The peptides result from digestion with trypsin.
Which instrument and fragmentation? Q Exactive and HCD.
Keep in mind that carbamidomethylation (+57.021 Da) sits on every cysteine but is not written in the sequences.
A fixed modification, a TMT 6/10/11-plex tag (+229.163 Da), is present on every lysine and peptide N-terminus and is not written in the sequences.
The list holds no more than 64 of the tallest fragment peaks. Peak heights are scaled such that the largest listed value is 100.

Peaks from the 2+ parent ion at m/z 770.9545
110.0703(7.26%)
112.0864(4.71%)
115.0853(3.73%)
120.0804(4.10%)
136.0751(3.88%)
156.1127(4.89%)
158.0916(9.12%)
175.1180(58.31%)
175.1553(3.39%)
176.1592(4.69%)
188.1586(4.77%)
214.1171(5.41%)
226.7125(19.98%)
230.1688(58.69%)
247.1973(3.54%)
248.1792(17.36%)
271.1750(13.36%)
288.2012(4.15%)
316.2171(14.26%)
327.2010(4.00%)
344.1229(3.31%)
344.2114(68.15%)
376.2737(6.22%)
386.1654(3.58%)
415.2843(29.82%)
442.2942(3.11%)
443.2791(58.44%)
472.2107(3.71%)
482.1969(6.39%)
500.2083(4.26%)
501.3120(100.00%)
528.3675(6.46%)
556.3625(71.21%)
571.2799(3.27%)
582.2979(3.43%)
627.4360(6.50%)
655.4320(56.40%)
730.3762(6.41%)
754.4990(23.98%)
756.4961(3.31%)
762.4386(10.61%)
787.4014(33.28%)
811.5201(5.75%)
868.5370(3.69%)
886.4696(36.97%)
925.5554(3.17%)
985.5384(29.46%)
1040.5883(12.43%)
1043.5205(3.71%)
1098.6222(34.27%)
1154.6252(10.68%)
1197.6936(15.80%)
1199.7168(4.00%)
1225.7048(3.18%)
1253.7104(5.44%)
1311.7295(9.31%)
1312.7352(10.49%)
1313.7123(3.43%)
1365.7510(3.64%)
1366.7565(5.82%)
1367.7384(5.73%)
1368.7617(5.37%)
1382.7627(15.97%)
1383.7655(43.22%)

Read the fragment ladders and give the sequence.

Precursor at m/z 770.9545 and 2+, hence neutral mass 1539.894 Da.

The y series is read from the C-terminus and starts from water plus a proton (19.018):
y1 175.1180: +156.1002 = R
y2 288.2012: +113.0832 = L/I
y ion 501.3120: +213.1108 = a gap that may be G + R, or N + V (this step gives no order)
y ion 730.3762: +229.0642 = a gap that may be D + N (this step gives no order)
y ion 787.4014: +57.0252 = G
y ion 886.4696: +99.0682 = V
y ion 985.5384: +99.0688 = V
y ion 1098.6222: +113.0838 = L/I
y ion 1197.6936: +99.0714 = V
Last y -> MH+ (whole peptide): 343.21 = N with the terminal +229.16

The b series goes from the N-terminus, and its starting value is a proton (1.007):
b1 344.2114: +343.2041 = N with the terminal +229.16
b2 443.2791: +99.0677 = V
b3 556.3625: +113.0834 = L/I
b4 655.4320: +99.0695 = V
b5 754.4990: +99.0670 = V
b6 811.5201: +57.0211 = G
b7 868.5370: +57.0169 = G
b8 925.5554: +57.0184 = G
b9 1040.5883: +115.0329 = D
b ion 1154.6252: +114.0369 = a gap consistent with N, or G + G
End of the b ladder to MH+ - H2O: 368.27 = a gap, left open

The complement of y 288.2012 lies 99.08 from b 1154.6252: V

Reading, N- to C-terminus: NVLVVGGGD[114.0369]VLR (unresolved stretches are given as masses). Leu and Ile weigh the same, so both are written L.

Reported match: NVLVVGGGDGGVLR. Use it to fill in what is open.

The gap of 114.0369 is GG, calculated 114.043.
Calculated mass 1539.894 Da; observed 1539.894 Da.

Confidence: confident, 99%
Peak labels: 112.0864 (R-NH3 immonium), 158.0916 (y1-NH3), 175.1180 (y1), 214.1171 (VGG internal), 230.1688 (intact tag), 271.1750 (y2-NH3), 288.2012 (y2), 316.2171 (a1), 327.2010 (GGVL internal), 344.2114 (b1), 415.2843 (a2), 443.2791 (b2), 501.3120 (y5), 528.3675 (a3), 556.3625 (b3), 627.4360 (a4), 655.4320 (b4), 730.3762 (y8), 754.4990 (b5), 762.4386 (precursor-NH3^2), 787.4014 (y9), 811.5201 (b6), 868.5370 (b7), 886.4696 (y10), 925.5554 (b8), 985.5384 (y11), 1040.5883 (b9), 1098.6222 (y12), 1154.6252 (b11), 1197.6936 (y13)